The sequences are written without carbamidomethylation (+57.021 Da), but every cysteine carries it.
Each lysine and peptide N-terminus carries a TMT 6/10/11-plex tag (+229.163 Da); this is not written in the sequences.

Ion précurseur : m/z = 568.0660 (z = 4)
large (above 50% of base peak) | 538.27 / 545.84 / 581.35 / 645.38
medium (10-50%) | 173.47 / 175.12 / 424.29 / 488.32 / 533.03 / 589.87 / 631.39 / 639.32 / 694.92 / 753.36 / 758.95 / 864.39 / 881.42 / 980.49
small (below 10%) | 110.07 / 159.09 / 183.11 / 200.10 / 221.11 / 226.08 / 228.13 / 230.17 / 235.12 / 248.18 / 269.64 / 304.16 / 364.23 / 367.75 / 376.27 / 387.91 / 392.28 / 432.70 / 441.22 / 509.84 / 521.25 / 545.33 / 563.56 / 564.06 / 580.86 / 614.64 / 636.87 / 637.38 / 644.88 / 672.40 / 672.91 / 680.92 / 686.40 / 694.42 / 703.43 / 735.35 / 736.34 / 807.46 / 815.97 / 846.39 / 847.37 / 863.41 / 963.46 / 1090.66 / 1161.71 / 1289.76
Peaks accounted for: 110.07 is imm. H | 175.12 is y1 | 200.10 is internal-AQ | 221.11 is y3++ | 228.13 is internal-QV | 230.17 is cleaved tag | 235.12 is internal-PH | 269.64 is y4++ | 304.16 is y2 | 367.75 is b2++ | 424.29 is b3++ | 432.70 is y7-NH3++ | 441.22 is y3 | 488.32 is b4++ | 521.25 is y4-NH3 | 538.27 is y4 | 545.84 is b5++ | 563.56 is parent-H2O++++ | 581.35 is b6++ | 636.87 is b7-NH3++ | 637.38 is b7-NH3++ isotope | 639.32 is y5 | 645.38 is b7++ | 686.40 is b8-NH3++ | 694.92 is b8++ | 735.35 is y6-H2O | 736.34 is y6-NH3 | 753.36 is y6 | 758.95 is b9++ | 807.46 is b10-NH3++ | 815.97 is b10++ | 863.41 is y7-H2O | 864.39 is y7-NH3 | 881.42 is y7 | 963.46 is y8-NH3 | 980.49 is y8 | 1090.66 is b5 | 1289.76 is b7
Leading candidate: KFLQDAQVQNTPHER
Estimated probability: 99%
Could also be: none close
Modified residues: only the fixed ones | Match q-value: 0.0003

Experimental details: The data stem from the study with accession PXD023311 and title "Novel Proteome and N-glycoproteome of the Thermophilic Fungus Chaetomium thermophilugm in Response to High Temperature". The biological source of the sample is Thermochaetoides thermophila. Sample details: strain: CGMCC 3.17990; material: mycelium; medium: CCM medium; time: 3 days growth; temperature: 30, 50 and 55 °C mixed in one TMT set; fraction: 11. The protein sample was treated with trypsin for digestion. Setup: Q Exactive Plus, HCD.